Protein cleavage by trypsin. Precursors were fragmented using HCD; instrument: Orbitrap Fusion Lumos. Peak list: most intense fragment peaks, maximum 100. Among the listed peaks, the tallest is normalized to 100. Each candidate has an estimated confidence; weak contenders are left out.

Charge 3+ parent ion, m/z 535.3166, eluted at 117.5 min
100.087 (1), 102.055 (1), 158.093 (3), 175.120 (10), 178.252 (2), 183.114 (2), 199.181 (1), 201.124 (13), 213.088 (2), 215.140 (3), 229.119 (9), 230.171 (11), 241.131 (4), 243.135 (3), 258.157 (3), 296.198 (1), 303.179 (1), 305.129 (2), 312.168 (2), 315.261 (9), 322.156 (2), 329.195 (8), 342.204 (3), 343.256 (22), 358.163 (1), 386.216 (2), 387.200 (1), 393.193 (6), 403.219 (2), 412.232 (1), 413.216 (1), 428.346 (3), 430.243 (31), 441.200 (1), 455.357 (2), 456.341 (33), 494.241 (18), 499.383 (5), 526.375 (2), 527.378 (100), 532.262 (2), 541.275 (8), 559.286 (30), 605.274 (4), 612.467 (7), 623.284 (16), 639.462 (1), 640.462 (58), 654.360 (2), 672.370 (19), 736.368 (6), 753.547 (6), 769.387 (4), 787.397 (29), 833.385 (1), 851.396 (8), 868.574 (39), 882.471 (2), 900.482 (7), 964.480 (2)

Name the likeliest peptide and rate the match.
(tmt)-IIAILDLETAM(ox)R
Confidence in the match: 99%
Could also be: n/a

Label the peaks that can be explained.
102.055 E immonium
158.093 y1-NH3
175.120 y1
201.124 LD-CO internal
215.140 LE-CO internal
229.119 LD internal
230.171 whole tag
243.135 LE internal
258.157 y2-CH4SO
305.129 y2-NH3
315.261 a1
322.156 y2
329.195 y3-CH4SO
342.204 ILD internal
343.256 b1
358.163 DLE internal
393.193 y3
428.346 a2
430.243 y4-CH4SO
456.341 b2
494.241 y4
499.383 a3
527.378 b3
559.286 y5-CH4SO
605.274 y5-H2O
612.467 a4
623.284 y5
640.462 b4
672.370 y6-CH4SO
736.368 y6
753.547 b5
787.397 y7-CH4SO
833.385 y7-H2O
851.396 y7
868.574 b6
900.482 y8-CH4SO
964.480 y8